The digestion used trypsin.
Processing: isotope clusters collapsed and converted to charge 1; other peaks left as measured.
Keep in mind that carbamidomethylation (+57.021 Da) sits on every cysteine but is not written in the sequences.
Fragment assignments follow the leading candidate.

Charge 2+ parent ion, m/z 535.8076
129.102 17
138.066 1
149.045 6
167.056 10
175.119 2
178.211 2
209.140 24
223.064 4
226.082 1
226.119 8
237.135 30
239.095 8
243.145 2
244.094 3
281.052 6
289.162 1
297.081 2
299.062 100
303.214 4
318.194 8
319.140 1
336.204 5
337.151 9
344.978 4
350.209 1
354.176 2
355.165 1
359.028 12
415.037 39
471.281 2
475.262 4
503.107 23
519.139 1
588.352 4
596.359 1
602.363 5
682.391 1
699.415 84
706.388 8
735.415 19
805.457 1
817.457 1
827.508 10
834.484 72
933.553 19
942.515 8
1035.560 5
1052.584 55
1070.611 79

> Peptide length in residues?
9 amino acid residues.

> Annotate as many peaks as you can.
| m/z | ion |
|---|---|
| 303.214 | y2 |
| 475.262 | y4 |
| 588.352 | y5 |
| 735.415 | y6 |
| 834.484 | y7 |
| 933.553 | y8 |
| 237.135 | b2 |
| 336.204 | b3 |
| 596.359 | b5 |
| 129.102 | y1-H2O |
| 817.457 | y7-NH3 |
| 318.194 | b3-H2O |
| 209.140 | a2 |
| 1070.611 | parent |

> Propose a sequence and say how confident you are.
HVVFIGDRK
Est. probability: 99%